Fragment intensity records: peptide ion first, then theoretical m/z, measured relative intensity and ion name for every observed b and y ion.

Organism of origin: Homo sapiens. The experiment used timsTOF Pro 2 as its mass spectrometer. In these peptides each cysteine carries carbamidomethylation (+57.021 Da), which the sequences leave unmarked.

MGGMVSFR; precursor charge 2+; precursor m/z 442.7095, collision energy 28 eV
	753.371: 100 <y7>
	639.328: 19 <y5>
	508.288: 14 <y4>
	409.219: 9 <y3>
	696.350: 9 <y6>
	476.200: 8 <b5>
	246.091: 6 <b3>
	322.187: 6 <y2>

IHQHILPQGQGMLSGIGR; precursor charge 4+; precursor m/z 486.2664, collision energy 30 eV
	742.436: 100 <b6>
	402.246: 95 <y4>
	251.150: 77 <b2>
	379.209: 72 <b3>
	605.328: 59 <b11++>
	629.352: 48 <b5>
	512.788: 45 <b9++>
	371.722: 41 <b6++>
	733.403: 41 <y7>
	516.268: 40 <b4>
	602.362: 38 <y6>
	489.278: 37 <y5>
	484.277: 31 <b8++>
	790.424: 29 <y8>
	1200.615: 29 <y12>
	839.489: 28 <b7>
	576.817: 22 <b10++>
	967.547: 22 <b8>
	884.470: 21 <b17++>
	975.504: 21 <y10>
	488.256: 6 <y10++>

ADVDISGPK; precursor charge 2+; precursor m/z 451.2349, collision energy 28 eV
	715.398: 100 <y7>
	830.425: 100 <y8>
	301.187: 83 <y3>
	616.330: 79 <y6>
	501.303: 62 <y5>
	388.219: 58 <y4>
	244.166: 36 <y2>

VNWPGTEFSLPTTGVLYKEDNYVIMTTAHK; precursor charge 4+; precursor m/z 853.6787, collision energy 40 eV
	284.172: 100 <y2>
	450.752: 69 <y8++>
	775.388: 68 <y13++>
	1042.030: 68 <y18++>
	688.345: 59 <y6>
	900.497: 52 <y8>
	801.429: 52 <y7>
	557.304: 46 <y5>
	1092.554: 43 <y19++>
	913.461: 43 <y15++>
	856.919: 42 <y14++>
	784.362: 41 <b7>
	1141.080: 39 <y20++>
	991.506: 38 <y17++>
	497.251: 34 <b4>
	456.257: 32 <y4>
	400.198: 26 <b3>
	1018.463: 18 <b9>
	1131.547: 18 <b10>
	931.431: 14 <b8>
	655.320: 12 <b6>
	1458.228: 5 <y26++>

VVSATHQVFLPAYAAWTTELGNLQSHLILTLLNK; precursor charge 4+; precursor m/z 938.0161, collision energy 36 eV
	954.052: 100 <y17++>
	778.417: 91 <b15++>
	903.528: 80 <y16++>
	541.803: 75 <b10++>
	753.954: 70 <y13++>
	625.848: 60 <b12++>
	921.981: 59 <b17++>
	1168.652: 57 <y21++>
	640.390: 55 <y11++>
	742.898: 54 <b14++>
	1004.576: 53 <y18++>
	532.845: 52 <y9++>
	1082.599: 44 <b10>
	701.456: 43 <y6>
	871.457: 41 <b16++>
	1250.689: 41 <b12>
	1133.134: 40 <y20++>
	822.447: 37 <b8>
	782.464: 36 <y14++>
	1097.615: 34 <y19++>
	1151.715: 31 <y10>
	1555.827: 27 <b15>
	707.380: 25 <b13++>
	1235.642: 25 <b23++>
	839.007: 24 <y15++>
	969.515: 20 <b9>
	590.330: 12 <b11++>
	458.261: 5 <b5>

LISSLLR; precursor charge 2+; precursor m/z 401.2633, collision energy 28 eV
	575.351: 100 <y5>
	688.435: 26 <y6>
	488.319: 13 <y4>
	314.207: 10 <b3>
	401.239: 7 <b4>
	514.324: 6 <b5>
	401.287: 3 <y3>

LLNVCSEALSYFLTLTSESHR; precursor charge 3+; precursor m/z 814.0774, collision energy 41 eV
	930.464: 100 <y8>
	716.332: 66 <y6>
	1043.548: 41 <y9>
	1000.973: 39 <y17++>
	341.218: 34 <b3>
	812.920: 30 <y14++>
	1107.528: 29 <y19++>
	877.441: 25 <y15++>
	1190.616: 24 <y10>
	227.175: 23 <b2>
	615.284: 23 <y5>
	358.670: 22 <y6++>
	677.344: 21 <y11++>
	816.392: 20 <b7>
	465.736: 20 <y8++>
	595.812: 20 <y10++>
	920.957: 20 <y16++>
	1000.513: 18 <b9>
	1353.680: 18 <y11>
	600.317: 16 <b5>
	415.212: 16 <y7++>
	1050.507: 15 <y18++>
	399.210: 15 <y3>
	720.859: 14 <y12++>
	777.402: 14 <y13++>
	440.287: 14 <b4>
	887.429: 12 <b8>
	528.253: 12 <y4>
	687.349: 12 <b6>
	829.416: 10 <y7>
	1440.712: 10 <y12>
	1510.761: 8 <b13>
	1087.545: 8 <b10>
	1397.677: 8 <b12>
	1250.609: 7 <b11>